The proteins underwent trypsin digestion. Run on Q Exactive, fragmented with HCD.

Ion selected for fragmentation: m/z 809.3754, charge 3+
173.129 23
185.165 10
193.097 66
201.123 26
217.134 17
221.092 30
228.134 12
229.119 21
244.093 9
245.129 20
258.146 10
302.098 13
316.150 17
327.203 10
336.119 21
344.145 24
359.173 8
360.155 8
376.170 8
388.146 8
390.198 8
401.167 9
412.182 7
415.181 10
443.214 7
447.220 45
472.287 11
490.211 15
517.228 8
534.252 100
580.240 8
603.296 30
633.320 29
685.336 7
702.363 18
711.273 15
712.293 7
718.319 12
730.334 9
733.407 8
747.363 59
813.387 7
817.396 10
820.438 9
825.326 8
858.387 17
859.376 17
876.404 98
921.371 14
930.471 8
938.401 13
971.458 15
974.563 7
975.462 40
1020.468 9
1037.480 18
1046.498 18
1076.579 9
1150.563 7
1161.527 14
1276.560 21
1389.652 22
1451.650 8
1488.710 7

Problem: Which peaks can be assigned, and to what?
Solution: {"390.198": "y3 +NEK", "447.220": "y4 +G", "534.252": "y5 +S", "633.320": "y6 +V", "747.363": "y7 +N", "876.404": "y8 +E", "975.462": "y9 +V", "1046.498": "y10 +A", "1161.527": "y11 +D", "1276.560": "y12 +D", "1389.652": "y13 +L", "1488.710": "y14 +V", "221.092": "b2 +GY", "336.119": "b3 +D", "580.240": "b5 +PF", "711.273": "b6 +M", "825.326": "b7 +N", "938.401": "b8 +L", "1037.480": "b9 +V", "1150.563": "b10 +L", "1451.650": "b13 +DDA", "258.146": "y2-H2O", "517.228": "y5-NH3", "730.334": "y7-NH3", "858.387": "y8-H2O", "859.376": "y8-NH3", "921.371": "b8-NH3", "193.097": "a2", "201.123": "int. LD-CO", "217.134": "int. PF-CO", "228.134": "int. NL", "229.119": "int. LD", "244.093": "int. EN", "245.129": "int. PF", "302.098": "int. DDA", "327.203": "int. NLV", "344.145": "int. LDD", "359.173": "int. MNL", "360.155": "int. DPF", "376.170": "int. PFM", "388.146": "int. SGNE", "401.167": "int. DDAV", "415.181": "int. LDDA", "443.214": "int. VLDD", "490.211": "int. PFMN", "603.296": "int. PFMNL", "702.363": "int. PFMNLV"}

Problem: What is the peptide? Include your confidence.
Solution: GYDPFMNLVLDDAVENVSGNEK
Certainty: very strong
Close rivals: none

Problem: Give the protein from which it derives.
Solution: Small nuclear ribonucleoprotein G (NEMVEDRAFT_v1g238540, A7RII4), residues 33 to 54.

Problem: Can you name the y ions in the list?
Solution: y3, y4, y5, y6, y7, y8, y9, y10, y11, y12, y13 and y14.

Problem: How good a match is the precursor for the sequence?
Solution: The expected m/z is 809.3775, making the error -2.6 ppm.

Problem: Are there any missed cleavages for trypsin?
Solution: None were missed.